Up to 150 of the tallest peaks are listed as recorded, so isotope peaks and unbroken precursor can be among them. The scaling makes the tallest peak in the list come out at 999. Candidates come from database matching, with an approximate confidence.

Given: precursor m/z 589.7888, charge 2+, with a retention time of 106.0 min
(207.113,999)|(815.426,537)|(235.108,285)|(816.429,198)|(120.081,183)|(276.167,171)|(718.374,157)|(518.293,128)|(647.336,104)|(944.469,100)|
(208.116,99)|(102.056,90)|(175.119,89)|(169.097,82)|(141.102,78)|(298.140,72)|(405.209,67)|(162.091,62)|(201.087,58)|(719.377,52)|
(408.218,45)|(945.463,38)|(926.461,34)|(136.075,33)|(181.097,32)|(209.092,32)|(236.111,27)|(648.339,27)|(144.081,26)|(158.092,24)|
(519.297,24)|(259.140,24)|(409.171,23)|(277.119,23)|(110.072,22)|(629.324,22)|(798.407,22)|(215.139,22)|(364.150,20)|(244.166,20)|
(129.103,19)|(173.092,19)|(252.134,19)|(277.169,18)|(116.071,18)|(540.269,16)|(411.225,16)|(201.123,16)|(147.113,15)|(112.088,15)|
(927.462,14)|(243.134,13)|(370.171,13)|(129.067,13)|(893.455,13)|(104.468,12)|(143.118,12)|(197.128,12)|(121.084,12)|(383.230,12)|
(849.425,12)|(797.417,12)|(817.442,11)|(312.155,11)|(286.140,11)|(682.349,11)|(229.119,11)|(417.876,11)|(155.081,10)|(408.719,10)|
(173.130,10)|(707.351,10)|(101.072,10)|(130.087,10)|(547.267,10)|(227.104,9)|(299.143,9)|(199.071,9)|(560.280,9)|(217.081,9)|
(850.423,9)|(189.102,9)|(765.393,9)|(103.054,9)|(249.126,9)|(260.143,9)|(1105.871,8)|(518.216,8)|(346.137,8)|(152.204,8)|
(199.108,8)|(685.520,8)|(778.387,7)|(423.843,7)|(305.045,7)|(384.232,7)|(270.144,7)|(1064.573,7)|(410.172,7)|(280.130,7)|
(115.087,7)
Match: SFEPAEIETR (high)
Modifications: none
Calculated mass: 1177.5615 Da
Matched intensity: 85%
Cleavages seen: 8 of 9
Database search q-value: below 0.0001
Organism: Bordetella bronchiseptica
Measured neutral mass: 1177.563 Da
Peak labels:
ion	m/z
Imm-E	102.06
Imm-R-NH3	112.09
Imm-F	120.08
Imm-F iso1	121.08
PA-CO internal	141.10
y1-NH3	158.09
PA internal	169.10
AE-CO internal	173.09
y1	175.12
EP-CO internal	199.11
AE internal	201.09
a2	207.11
a2 iso1	208.12
EP-H2O internal	209.09
EI-CO internal	215.14
EP internal	227.10
b2	235.11
b2 iso1	236.11
EI internal	243.13
FE-CO internal	249.13
y2-NH3	259.14
y2-NH3 iso1	260.14
y2	276.17
FE internal	277.12
y2 iso1	277.17
EPA-H2O internal	280.13
EPA internal	298.14
EPA internal iso1	299.14
b3-H2O	346.14
b3	364.15
y3	405.21
y7(2+)	408.22
y7(2+) iso1	408.72
PAEI internal	411.23
y4	518.29
y4 iso1	519.30
PAEIE internal	540.27
y5-H2O	629.32
y5	647.34
y5 iso1	648.34
y6	718.37
y6 iso1	719.38
y7-H2O	797.42
y7-NH3	798.41
y7	815.43
y7 iso1	816.43
y8-H2O	926.46
y8-H2O iso1	927.46
y8	944.47
Further peaks fit a co-eluting peptide: ESIAAFEQAGR/2 at m/z 589.79, with b2 217.08, y5 560.28, y6 707.35, y7 778.39, y8 849.43

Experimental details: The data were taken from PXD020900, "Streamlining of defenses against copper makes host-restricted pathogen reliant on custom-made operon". Sample source (organism): Bordetella bronchiseptica. Sample details: material: cells; medium: Stainer-Scholte medium. The protease used was trypsin. Instrument: Q Exactive.